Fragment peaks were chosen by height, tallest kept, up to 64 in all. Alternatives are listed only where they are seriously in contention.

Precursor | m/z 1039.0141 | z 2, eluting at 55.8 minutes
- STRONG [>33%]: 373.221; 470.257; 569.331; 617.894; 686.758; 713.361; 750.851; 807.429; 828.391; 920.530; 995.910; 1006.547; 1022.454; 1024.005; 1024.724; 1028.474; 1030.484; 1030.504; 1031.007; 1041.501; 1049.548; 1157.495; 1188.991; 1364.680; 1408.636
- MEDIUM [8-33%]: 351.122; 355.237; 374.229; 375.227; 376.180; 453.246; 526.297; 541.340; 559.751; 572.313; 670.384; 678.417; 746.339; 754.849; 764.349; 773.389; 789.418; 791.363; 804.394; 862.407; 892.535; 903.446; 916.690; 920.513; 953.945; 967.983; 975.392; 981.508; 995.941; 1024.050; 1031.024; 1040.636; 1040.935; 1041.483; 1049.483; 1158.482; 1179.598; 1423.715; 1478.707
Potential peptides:
- VAAIDVTHLEEADGGPEPTR [99%]
Mods: none
Formula: C88H141N25O33
Calculated monoisotopic mass: 2076.0124 Da
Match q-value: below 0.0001
Protein match: Calcium/calmodulin-dependent protein kinase kinase 1 (CAMKK1, Q8N5S9)
Position in protein: 20-39
Species: Homo sapiens
Observed mass: 2076.014 Da
Residues whose order the peaks leave open: V1-A2, A3-I4, E11-A12, P16-E17, P18-R20
Assigned peaks: b_4 = 355.24, y_3 = 373.22, b_5 = 470.26, a_6 = 541.34, b_6 = 569.33, b_7 = 670.38, y_7 = 713.36, y_14-NH3 2+ = 746.34, y_14 2+ = 754.85, b_8-H2O = 789.42, y_15 2+ = 804.39, b_8 = 807.43, y_8 = 828.39, b_9 = 920.51, y_18 2+ = 953.95, y_10 = 1028.47, prec-NH3 2+ = 1030.50, prec-NH3 2+ M+1 = 1031.01, b_10 = 1049.55, y_11 = 1157.50, b_13 = 1364.68, b_15 = 1478.71

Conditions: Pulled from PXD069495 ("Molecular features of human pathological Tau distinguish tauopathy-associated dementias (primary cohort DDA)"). The sample was taken from Homo sapiens. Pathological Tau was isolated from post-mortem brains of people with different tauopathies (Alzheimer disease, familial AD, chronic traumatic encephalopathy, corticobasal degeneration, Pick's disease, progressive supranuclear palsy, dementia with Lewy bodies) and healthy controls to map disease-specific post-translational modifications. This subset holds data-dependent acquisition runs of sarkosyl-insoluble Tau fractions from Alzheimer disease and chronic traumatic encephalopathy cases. Sample details: material: cerebral cortex; clinical group: chronic traumatic encephalopathy; extract: sarkosyl-insoluble fraction. The sample was digested using trypsin. Analysis was carried out on timsTOF Pro.